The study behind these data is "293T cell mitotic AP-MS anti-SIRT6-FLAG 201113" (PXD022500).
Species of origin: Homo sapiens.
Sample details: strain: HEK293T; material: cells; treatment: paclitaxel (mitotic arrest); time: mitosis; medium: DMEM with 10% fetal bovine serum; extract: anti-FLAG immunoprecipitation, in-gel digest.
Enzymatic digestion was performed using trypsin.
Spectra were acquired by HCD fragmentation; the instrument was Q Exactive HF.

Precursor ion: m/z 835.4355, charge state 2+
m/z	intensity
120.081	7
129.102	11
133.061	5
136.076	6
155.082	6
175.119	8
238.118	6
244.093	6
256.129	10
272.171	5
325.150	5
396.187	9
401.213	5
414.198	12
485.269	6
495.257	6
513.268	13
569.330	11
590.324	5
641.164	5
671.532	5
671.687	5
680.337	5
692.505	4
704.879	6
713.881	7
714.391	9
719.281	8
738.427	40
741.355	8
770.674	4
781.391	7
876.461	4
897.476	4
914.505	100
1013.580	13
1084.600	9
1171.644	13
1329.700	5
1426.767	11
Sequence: DQPGTSAVPNLASVGTR, 90%
PTMs: none; Calculated mass: 1668.8431 Da; Error: +8.0 ppm; Intensity explained: 56%; Bonds covered: 8 of 16; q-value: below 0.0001; Observed mass: 1668.856 Da; Residues whose order the peaks leave open: D1-Q2, G4-T5, P9-L11, A12-T16
Fragment ions:
* 175.119 = y1
* 590.324 = y6
* 914.505 = y9
* 1013.580 = y10
* 1084.600 = y11
* 1171.644 = y12
* 1329.700 = y14
* 1426.767 = y15
* 713.881 = y15(2+)
* 244.093 = b2
* 897.476 = y9-17
* 704.879 = y15-18(2+)
* 155.082 = int. PG
* 238.118 = int. PGT-18
* 256.129 = int. PGT
* 414.198 = int. PGTSA
* 513.268 = int. PGTSAV